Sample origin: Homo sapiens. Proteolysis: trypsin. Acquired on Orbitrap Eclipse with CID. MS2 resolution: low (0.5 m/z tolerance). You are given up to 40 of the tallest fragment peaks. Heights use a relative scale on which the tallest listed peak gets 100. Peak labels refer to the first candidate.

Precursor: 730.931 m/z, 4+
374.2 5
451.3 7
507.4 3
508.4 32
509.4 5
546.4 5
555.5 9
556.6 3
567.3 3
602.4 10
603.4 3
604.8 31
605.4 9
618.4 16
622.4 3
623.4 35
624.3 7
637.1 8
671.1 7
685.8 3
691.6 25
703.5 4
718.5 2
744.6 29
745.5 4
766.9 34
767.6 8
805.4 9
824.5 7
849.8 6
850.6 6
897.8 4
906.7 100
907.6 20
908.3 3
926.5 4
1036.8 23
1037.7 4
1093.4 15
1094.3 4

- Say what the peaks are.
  [(451.3, "y1+"), (508.4, "y2+"), (623.4, "y3+"), (555.5, "y7++"), (671.1, "b6++"), (744.6, "b7++"), (906.7, "b10++"), (1036.8, "b12++"), (1093.4, "b13++"), (605.4, "y3-H2O+"), (718.5, "y4-H2O+"), (509.4, "y2+ 13C"), (624.3, "y3+ 13C")]

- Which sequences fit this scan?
  (tmtpro)-FK(tmtpro)LDLDFPNLPYLLDGK(tmtpro)
Assignment confidence: confident
Next best: none close

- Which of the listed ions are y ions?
  y1, y2, y3 and y7.

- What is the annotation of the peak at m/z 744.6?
  It is b7++ at m/z 744.6: the first 7 residues (FKLDLDF), charge 2+.